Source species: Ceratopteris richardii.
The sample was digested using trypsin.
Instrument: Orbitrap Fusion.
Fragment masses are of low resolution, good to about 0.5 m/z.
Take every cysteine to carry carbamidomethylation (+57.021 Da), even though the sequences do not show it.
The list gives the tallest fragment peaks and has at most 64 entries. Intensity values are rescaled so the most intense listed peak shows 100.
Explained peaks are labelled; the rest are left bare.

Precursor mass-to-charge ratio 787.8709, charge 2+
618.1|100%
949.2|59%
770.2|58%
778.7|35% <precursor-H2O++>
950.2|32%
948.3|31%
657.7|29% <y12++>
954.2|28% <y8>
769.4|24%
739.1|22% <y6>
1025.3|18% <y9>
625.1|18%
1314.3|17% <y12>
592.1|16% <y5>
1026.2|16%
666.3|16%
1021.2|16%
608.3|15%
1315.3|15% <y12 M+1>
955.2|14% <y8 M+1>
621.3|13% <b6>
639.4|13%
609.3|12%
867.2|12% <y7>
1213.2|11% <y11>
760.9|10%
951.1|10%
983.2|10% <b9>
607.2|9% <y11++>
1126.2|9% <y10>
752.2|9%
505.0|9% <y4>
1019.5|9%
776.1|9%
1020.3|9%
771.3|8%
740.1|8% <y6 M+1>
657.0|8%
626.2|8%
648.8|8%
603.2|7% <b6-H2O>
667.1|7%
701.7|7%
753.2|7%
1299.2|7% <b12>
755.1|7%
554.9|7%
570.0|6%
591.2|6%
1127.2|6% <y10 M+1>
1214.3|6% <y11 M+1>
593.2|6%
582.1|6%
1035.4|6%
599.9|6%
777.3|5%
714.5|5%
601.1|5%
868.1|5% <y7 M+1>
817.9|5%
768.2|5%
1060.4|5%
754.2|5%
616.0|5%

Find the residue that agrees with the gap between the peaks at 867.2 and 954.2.
Delta = 87.0; match: serine (S) (residue mass 87.0).

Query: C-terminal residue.
Residue: lysine (K).

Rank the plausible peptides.
FITSTASQFSDNEK [very strong, 99%]